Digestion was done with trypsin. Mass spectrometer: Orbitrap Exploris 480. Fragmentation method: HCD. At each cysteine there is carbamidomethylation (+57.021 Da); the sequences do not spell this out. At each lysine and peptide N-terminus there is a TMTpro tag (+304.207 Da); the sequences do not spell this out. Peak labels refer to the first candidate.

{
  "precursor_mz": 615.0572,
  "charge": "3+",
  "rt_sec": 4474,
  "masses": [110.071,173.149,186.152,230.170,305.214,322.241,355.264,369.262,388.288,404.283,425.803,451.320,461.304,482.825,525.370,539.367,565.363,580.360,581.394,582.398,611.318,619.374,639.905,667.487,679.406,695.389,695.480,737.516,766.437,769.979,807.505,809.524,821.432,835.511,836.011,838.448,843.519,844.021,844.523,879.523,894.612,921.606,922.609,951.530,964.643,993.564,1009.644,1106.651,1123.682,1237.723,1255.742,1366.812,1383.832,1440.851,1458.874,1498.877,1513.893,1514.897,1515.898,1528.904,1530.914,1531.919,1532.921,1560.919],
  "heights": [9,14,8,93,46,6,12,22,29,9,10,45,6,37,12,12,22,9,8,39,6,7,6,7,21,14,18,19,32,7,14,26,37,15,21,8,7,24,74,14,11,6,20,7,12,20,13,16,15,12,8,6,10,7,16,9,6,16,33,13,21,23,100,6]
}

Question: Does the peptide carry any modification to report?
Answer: Nope.

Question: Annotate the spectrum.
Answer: 451.320 y1 +K | 565.363 y2 +N | 679.406 y3 +N | 766.437 y4 +S | 879.523 y5 +L | 993.564 y6 +N | 1106.651 y7 +I | 737.516 b1 +K | 369.262 b1++ | 425.803 b2++ +I | 964.643 b3 +N | 482.825 b3++ | 539.367 b4++ +L | 639.905 b6++ +SN | 305.214 tag ion

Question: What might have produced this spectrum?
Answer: KINLSNNK [99%]

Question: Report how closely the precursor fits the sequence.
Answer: Error in ppm: -0.6 (calculated m/z 615.0576).

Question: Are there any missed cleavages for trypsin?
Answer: After K1; 1 in total.

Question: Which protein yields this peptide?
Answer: Slit homolog 1 protein (SLIT1, O75093), residues 569 to 576; the same sequence is also encoded elsewhere (other genes: 1).

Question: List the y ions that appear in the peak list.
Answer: y1, y2, y3, y4, y5, y6 and y7.